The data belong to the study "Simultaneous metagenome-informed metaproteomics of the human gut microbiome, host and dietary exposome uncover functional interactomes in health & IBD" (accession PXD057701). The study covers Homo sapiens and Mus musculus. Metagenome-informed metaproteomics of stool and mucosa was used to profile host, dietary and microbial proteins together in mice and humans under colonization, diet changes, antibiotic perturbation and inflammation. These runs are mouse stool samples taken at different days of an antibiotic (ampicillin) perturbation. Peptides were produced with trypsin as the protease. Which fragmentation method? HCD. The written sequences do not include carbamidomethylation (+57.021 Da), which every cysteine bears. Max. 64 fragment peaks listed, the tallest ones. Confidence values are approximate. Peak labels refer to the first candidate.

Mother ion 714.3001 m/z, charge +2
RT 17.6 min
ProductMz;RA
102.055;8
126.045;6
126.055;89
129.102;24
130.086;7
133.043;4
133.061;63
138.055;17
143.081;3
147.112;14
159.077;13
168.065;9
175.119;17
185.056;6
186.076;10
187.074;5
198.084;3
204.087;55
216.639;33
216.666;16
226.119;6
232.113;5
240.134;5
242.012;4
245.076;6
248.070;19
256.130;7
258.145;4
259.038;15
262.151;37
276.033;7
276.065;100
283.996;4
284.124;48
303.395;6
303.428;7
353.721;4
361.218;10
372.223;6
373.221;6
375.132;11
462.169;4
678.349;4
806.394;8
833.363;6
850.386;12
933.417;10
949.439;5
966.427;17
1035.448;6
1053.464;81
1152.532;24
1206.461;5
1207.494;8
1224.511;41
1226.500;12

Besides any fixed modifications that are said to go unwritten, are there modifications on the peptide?
Yes, it carries an N-acetylhexosamine on N7.

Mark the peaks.
- 175.119: y1 +R
- 262.151: y2 +S
- 361.218: y3 +V
- 678.349: y4 +N[+203.0794]
- 806.394: y5 +Q
- 966.427: y6 +C
- 1053.464: y7 +S
- 1152.532: y8 +V
- 276.065: b2 +DC
- 375.132: b3 +V
- 462.169: b4 +S
- 1035.448: y7-18
- 248.070: a2
- 133.043: C(cam) immonium

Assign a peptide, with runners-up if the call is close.
DCVSCQN[+203.0794]VSR [90%]

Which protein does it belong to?
Epidermal growth factor receptor (Egfr, Q01279, Mus musculus), residues 522 to 531.

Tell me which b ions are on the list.
b2, b3 and b4.

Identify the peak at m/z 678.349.
What appears at m/z 678.349 is y4, namely the last 4 residues (NVSR), charge 1+.